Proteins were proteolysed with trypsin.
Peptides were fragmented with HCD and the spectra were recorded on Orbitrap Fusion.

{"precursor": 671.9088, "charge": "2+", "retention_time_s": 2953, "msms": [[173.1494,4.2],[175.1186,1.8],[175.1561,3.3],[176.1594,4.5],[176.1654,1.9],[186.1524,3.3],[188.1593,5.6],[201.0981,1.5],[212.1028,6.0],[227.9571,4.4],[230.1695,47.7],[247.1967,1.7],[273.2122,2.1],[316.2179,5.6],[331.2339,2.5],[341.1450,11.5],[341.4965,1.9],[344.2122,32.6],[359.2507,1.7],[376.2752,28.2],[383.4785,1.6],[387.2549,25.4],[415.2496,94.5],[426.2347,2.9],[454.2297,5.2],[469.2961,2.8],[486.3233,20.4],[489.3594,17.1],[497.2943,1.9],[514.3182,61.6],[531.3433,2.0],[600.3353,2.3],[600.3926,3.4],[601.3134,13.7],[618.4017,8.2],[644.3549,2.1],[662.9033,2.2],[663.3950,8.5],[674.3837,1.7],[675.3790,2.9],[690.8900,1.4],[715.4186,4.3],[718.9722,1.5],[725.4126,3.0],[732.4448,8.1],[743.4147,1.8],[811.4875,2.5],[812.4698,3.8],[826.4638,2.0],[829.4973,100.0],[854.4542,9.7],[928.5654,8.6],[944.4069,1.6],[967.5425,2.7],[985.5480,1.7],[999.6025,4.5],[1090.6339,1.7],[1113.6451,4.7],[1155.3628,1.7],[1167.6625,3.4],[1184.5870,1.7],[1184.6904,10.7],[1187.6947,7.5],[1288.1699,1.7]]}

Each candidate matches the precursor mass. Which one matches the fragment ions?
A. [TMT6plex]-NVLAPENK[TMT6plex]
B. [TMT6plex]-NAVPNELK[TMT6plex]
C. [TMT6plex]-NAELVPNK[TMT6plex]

Which one? B, [TMT6plex]-NAVPNELK[TMT6plex]. Ion types: b and y; matched: 4 for A, 13 for B and 6 for C.

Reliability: secure, 99%
Assigned peaks: int PN 212.1028, whole tag 230.1695, a1 316.2179, int PNE 341.1450, b1 344.2122, y1-NH3 359.2507, y1 376.2752, a2 387.2549, b2 415.2496, int PNEL 454.2297, a3 486.3233, y2 489.3594, b3-NH3 497.2943, b3 514.3182, y3-H2O 600.3926, y3 618.4017, parent-H2O(2+) 662.9033, parent-NH3(2+) 663.3950, y4-NH3 715.4186, b5 725.4126, y4 732.4448, y5-H2O 811.4875, y5-NH3 812.4698, a6 826.4638, y5 829.4973, b6 854.4542, y6 928.5654, b7 967.5425, y7 999.6025